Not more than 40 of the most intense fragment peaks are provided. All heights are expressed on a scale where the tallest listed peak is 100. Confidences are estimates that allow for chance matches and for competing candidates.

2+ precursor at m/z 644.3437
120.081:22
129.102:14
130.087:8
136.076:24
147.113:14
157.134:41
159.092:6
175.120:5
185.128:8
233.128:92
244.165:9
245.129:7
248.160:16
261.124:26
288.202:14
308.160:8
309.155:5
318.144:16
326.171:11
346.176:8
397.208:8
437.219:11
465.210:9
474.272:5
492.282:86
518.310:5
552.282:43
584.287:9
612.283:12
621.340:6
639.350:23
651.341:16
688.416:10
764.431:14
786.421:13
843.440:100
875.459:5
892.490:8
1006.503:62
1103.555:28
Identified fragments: 843.440 y7; 233.128 internal-PY-CO; 492.282 y4; 1006.503 y8; 552.282 y9^2; 157.134 a2; 1103.555 y9; 261.124 internal-PY; 136.076 imm Y; 639.350 y5; 120.081 imm F; 248.160 y2; 318.144 internal-PYG; 129.102 y1-H2O; 147.113 y1; 786.421 y6; 612.283 internal-PYGFF; 465.210 internal-PYGF; 346.176 internal-PFT; 185.128 b2; 130.087 y1-NH3; 245.129 internal-FP; 621.340 y5-H2O; 474.272 y4-H2O
Leading candidate: AIPYGFFPFTK
Reliability: near certain
Lower-ranked matches: none found
Mods: none; Chemical formula: C67H90N12O14; Calculated mass: 1286.6699 Da; Matched intensity: 82%; Cleavages seen: 8 of 10; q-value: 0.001; Organism: Segatella baroniae; Observed mass: 1286.673 Da; Specificity: one end was not made by the enzyme

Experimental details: This one is from Segatella baroniae B14. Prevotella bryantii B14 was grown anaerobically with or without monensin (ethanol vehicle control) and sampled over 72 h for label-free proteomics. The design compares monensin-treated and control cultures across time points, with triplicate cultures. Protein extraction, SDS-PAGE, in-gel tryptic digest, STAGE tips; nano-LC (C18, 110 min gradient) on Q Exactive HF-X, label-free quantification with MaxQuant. Experimental condition: strain: B14; material: cells; medium: M2-B. Peptides were generated by digestion with trypsin. MS/MS fragmentation: HCD.